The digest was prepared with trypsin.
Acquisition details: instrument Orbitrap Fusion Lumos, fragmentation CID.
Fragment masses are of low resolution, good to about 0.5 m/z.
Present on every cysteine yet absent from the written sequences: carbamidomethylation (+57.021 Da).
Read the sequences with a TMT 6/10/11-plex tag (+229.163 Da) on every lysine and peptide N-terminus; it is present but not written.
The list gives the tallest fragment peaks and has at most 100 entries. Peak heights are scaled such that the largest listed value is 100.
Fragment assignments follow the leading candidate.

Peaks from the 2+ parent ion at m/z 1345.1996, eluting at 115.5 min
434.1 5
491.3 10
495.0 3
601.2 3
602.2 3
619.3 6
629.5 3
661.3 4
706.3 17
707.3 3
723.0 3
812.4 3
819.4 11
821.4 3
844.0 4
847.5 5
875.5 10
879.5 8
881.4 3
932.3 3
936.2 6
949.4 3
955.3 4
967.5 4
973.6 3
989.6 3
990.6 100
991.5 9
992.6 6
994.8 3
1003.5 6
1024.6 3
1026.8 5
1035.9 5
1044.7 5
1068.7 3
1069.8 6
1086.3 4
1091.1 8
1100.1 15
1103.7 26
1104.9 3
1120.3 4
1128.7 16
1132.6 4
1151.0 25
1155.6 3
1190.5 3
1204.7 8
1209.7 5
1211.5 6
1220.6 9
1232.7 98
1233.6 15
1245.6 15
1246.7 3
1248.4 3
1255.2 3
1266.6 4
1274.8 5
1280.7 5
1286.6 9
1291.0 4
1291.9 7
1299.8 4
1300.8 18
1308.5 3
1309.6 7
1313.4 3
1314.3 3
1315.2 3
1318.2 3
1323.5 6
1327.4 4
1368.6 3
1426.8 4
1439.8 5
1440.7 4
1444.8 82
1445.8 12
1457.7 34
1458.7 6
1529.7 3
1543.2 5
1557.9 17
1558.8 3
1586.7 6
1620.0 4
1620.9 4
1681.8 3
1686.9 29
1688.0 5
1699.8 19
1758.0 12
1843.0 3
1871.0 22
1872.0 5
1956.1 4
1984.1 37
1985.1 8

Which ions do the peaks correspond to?
434.1 = y4 | 491.3 = y5 | 601.2 = y6-H2O | 602.2 = y6-NH3 | 619.3 = y6 | 661.3 = b3 | 706.3 = y7 | 707.3 = y7 iso1 | 819.4 = y8 | 847.5 = a5 | 875.5 = b5 | 932.3 = y9 | 973.6 = b6-NH3 | 990.6 = b6 | 991.5 = b6 iso1 | 1003.5 = y10 | 1100.1 = b17++ | 1103.7 = b7 | 1128.7 = b18++ | 1132.6 = y11 | 1204.7 = a8 | 1232.7 = b8 | 1233.6 = b8 iso1 | 1245.6 = y12 | 1246.7 = y12 iso1 | 1300.8 = b21++ | 1426.8 = b10-H2O | 1439.8 = y14-H2O | 1444.8 = b10 | 1445.8 = b10 iso1 | 1457.7 = y14 | 1458.7 = y14 iso1 | 1557.9 = b11 | 1558.8 = b11 iso1 | 1586.7 = y15 | 1681.8 = y16-H2O | 1686.9 = b12 | 1688.0 = b12 iso1 | 1699.8 = y16 | 1758.0 = b13 | 1843.0 = a14 | 1871.0 = b14 | 1872.0 = b14 iso1 | 1984.1 = b15 | 1985.1 = b15 iso1

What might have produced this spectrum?
* RFQTIDIEPDIEALLSQGPSCA | 99%

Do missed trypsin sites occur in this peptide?
Total missed: 1 (after R1).

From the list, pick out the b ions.
b3, b5, b6, b7, b8, b10, b11, b12, b13, b14, b15, b17, b18 and b21.

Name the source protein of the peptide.
Glutathione peroxidase 1 (GPX1, P07203), residues 182 to 203.

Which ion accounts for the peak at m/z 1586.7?
Ion: y15. m/z: 1586.7. Corresponds to the last 15 residues (EPDIEALLSQGPSCA), charge 1+.